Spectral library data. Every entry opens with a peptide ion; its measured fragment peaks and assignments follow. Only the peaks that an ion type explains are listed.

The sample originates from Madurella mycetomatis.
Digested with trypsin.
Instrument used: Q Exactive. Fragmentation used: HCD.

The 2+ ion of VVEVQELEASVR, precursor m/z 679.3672
158.092	221 "y1-NH3"
171.149	1000 "a2"
175.119	318 "y1"
199.144	827 "b2"
201.123	265 "VE-CO internal"
215.139	178 "EL-CO internal"
228.134	150 "VQ internal"
229.118	224 "VE internal"
243.134	170 "EL internal"
258.108	273 "QE internal"
328.186	385 "b3"
339.167	196 "EVQ-H2O internal"
357.178	121 "EVQ internal"
432.255	539 "y4"
561.291	303 "y5"
674.383	700 "y6"
803.430	712 "y7"
914.455	428 "y8-NH3"
931.491	760 "y8"
1030.552	322 "y9"
1159.591	759 "y10"
Conf.: almost certain

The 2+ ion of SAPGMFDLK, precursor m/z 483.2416
147.113	730 "y1"
159.076	229 "b2"
238.118	66 "b3-H2O"
242.185	141 "y2-H2O"
260.197	1000 "y2"
286.120	429 "PGM internal"
375.224	268 "y3"
394.141	270 "MFD internal"
404.206	81 "y7²⁺"
433.189	176 "PGMF internal"
451.165	188 "GMFD internal"
522.289	235 "y4"
548.217	641 "PGMFD internal"
692.336	67 "y6-H2O"
710.351	726 "y6"
807.405	191 "y7"
Conf.: almost certain

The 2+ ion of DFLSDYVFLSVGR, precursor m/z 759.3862
175.119	157 "y1"
235.108	1000 "a2"
263.102	747 "b2"
418.245	191 "y4"
678.393	490 "y6"
777.470	248 "y7"
940.528	545 "y8"
1142.585	455 "y10"
Conf.: almost certain